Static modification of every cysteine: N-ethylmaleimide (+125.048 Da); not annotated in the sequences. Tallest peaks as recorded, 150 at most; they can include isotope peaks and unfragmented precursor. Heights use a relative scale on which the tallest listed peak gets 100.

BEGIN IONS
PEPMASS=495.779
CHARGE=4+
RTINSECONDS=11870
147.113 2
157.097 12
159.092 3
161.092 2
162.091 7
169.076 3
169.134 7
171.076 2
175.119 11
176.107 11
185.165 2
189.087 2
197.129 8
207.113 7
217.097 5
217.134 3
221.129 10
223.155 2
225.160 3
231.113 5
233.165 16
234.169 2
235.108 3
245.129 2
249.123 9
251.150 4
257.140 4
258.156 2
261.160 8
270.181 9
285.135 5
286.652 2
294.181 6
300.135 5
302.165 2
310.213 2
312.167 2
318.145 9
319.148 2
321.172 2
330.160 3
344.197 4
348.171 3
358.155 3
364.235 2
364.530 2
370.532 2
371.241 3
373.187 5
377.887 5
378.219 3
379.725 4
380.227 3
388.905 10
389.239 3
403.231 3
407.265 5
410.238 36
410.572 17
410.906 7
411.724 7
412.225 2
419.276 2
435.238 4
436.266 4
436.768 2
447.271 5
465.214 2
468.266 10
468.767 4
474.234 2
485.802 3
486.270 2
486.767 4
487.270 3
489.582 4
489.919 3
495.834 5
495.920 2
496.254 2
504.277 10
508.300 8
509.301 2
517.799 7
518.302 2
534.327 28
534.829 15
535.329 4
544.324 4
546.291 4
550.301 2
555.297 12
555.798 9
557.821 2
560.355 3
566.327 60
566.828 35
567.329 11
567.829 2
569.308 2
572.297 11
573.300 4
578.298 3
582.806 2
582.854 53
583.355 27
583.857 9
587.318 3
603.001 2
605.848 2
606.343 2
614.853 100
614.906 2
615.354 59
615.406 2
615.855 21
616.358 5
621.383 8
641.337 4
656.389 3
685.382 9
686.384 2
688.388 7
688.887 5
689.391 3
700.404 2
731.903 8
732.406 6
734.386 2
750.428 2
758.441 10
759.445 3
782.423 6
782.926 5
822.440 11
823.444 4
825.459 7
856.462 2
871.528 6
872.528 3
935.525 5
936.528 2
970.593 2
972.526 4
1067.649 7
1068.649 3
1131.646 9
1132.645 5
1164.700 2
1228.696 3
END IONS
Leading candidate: GVIFTSFPPVLHLHLM[Oxidation]R
ID confidence: confident
Modified residues: oxidation on M16; Molecular formula: C94H146N24O21S; Monoisotopic mass: 1979.0815 Da; Backbone bonds with an ion: 14 of 16; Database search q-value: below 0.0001; From protein: Ubiquitin carboxyl-terminal hydrolase 7 (Usp7, Q9VYQ8); Residues: 419-435; Residues whose order the peaks leave open: G1-V2, L15-M16
Assigned peaks: b2 (157.097) | internal TS-CO (161.092) | internal PV-CO (169.134) | internal TS-H2O (171.076) | y1 (175.119) | internal TS (189.087) | internal PV (197.129) | internal SF-CO (207.113) | internal SF-H2O (217.097) | internal FP-CO (217.134) | internal FT-CO (221.129) | internal LH-CO (223.155) | internal FT-H2O (231.113) | internal IF-CO (233.165) | internal IF-CO M+1 (234.169) | internal SF (235.108) | internal FP (245.129) | internal FT (249.123) | internal LH (251.150) | y2-CH4SO (258.156) | internal IF (261.160) | b3 (270.181) | y4++ (286.652) | internal PPV (294.181) | internal PVL (310.213) | internal LHL (364.235) | y3-CH4SO (371.241) | y9+++ (377.887) | y9+++ M+1 (378.219) | y6-CH4SO++ (379.725) | y6-CH4SO++ M+1 (380.227) | internal PPVL (407.265) | y10+++ (410.238) | y10+++ M+1 (410.572) | y10+++ M+2 (410.906) | y6++ (411.724) | y6++ M+1 (412.225) | y3 (435.238) | y7-CH4SO++ (436.266) | y7-CH4SO++ M+1 (436.768) | internal PVLH (447.271) | y7++ (468.266) | y7++ M+1 (468.767) | y8-CH4SO++ (485.802) | y4-CH4SO (508.300) | y4-CH4SO M+1 (509.301) | y8++ (517.799) | y8++ M+1 (518.302) | y9-CH4SO++ (534.327) | y9-CH4SO++ M+1 (534.829) | y9-CH4SO++ M+2 (535.329) | internal PPVLH (544.324) | internal PVLHL (560.355) | y9++ (566.327) | y9++ M+1 (566.828) | y9++ M+2 (567.329) | y9++ M+3 (567.829) | y4 (572.297) | y4 M+1 (573.300) | y10-CH4SO++ (582.854) | y10-CH4SO++ M+1 (583.355) | y10-CH4SO++ M+2 (583.857) | b6-H2O (587.318) | y10++ (614.853) | y10++ M+1 (615.354) | y10++ M+2 (615.855) | y10++ M+3 (616.358) | y5-CH4SO (621.383) | y11-CH4SO++ (656.389) | y5 (685.382) | y5 M+1 (686.384) | y11++ (688.388) | y11++ M+1 (688.887) | y11++ M+2 (689.391) | y12++ (731.903) | y12++ M+1 (732.406) | b7-H2O (734.386) | y13-CH4SO++ (750.428) | y6-CH4SO (758.441) | y6-CH4SO M+1 (759.445) | y13++ (782.423) | y13++ M+1 (782.926) | y6 (822.440) | y6 M+1 (823.444) | y7-CH4SO (871.528) | y7-CH4SO M+1 (872.528) | y7 (935.525) | y7 M+1 (936.528) | y8-CH4SO (970.593) | y9-CH4SO (1067.649) | y9-CH4SO M+1 (1068.649) | y9 (1131.646) | y9 M+1 (1132.645) | y10-CH4SO (1164.700) | y10 (1228.696)

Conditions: Origin (species): Drosophila melanogaster. Experimental condition: strain: S2R+; material: cells; genotype: control knockdown (lacZ dsRNA). The peptides result from digestion with trypsin. Fragmentation: HCD; instrument: Q Exactive Plus.